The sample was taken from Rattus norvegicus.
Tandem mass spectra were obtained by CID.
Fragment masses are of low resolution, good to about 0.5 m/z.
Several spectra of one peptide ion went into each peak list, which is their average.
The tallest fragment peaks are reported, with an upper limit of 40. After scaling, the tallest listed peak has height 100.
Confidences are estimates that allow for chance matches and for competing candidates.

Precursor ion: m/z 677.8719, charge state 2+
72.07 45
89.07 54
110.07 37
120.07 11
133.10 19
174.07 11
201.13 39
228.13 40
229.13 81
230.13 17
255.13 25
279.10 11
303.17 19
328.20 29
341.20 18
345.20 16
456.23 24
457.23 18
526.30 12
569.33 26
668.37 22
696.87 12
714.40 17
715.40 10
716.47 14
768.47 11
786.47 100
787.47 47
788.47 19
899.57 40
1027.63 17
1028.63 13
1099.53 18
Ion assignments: y5(2+) (345.20) | y6 (786.47) | y7 (899.57) | y8 (1027.63) | b2 (229.13) | b3 (328.20) | b4 (456.23) | b5 (569.33) | y6-H2O (768.47) | a2 (201.13) | immonium H (110.07) | y6 isotope (787.47) | y8 isotope (1028.63)
Possible identities:
- VEVQLPELYHK | high, 99%
Molecular formula: C63H99N15O18
Intensity explained: 54%
Protein match: Voltage-gated potassium channel subunit beta-1 (Kcnab1, P63144)
Species: Rattus norvegicus
Order taken from the database: V1-E2, E7-K11